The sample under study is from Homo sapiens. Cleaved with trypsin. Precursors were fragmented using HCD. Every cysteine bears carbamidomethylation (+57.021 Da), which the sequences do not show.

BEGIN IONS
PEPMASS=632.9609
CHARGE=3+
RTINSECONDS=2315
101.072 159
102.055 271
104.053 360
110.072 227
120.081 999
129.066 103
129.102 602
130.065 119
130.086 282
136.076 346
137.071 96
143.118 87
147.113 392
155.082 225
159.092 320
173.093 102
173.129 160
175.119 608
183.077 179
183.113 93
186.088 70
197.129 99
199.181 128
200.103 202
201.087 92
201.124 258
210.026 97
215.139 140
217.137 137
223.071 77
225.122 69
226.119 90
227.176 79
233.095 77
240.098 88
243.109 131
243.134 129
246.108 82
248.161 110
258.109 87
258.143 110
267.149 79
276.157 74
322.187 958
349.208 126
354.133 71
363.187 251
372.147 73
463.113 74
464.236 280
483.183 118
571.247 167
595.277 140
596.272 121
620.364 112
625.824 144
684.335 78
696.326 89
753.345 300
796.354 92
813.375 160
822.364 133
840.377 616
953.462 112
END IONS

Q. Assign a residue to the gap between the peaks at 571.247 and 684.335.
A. Observed 113.088, residue mass 113.084, matched to leucine or isoleucine (L/I).

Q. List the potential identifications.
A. AQGGQELEMISGTMTSEK (high, 99%)

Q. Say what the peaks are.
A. 101.072 imm. Q | 102.055 imm. E | 104.053 imm. M | 129.102 y1-H2O | 130.086 y1-NH3 | 147.113 y1 | 173.093 y3-H2O++ | 183.077 b2-NH3 | 200.103 b2 | 240.098 b3-NH3 | 243.109 internal QGG | 246.108 internal SGT | 258.143 y2-H2O | 276.157 y2 | 363.187 y3 | 464.236 y4 | 571.247 b6 | 595.277 y5 | 684.335 b7 | 696.326 y6 | 753.345 y7 | 796.354 b8-NH3 | 813.375 b8 | 822.364 y8-H2O | 840.377 y8 | 953.462 y9

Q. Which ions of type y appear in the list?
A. y1, y2, y3, y4, y5, y6, y7, y8 and y9.

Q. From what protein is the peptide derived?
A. Golgi-associated RAB2 interactor protein 3 (GARIN3, Q8TC56), residues 577 to 594.

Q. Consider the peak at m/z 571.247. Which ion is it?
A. The peak at m/z 571.247 is the ion b6, which here means the first 6 residues (AQGGQE), charge 1+.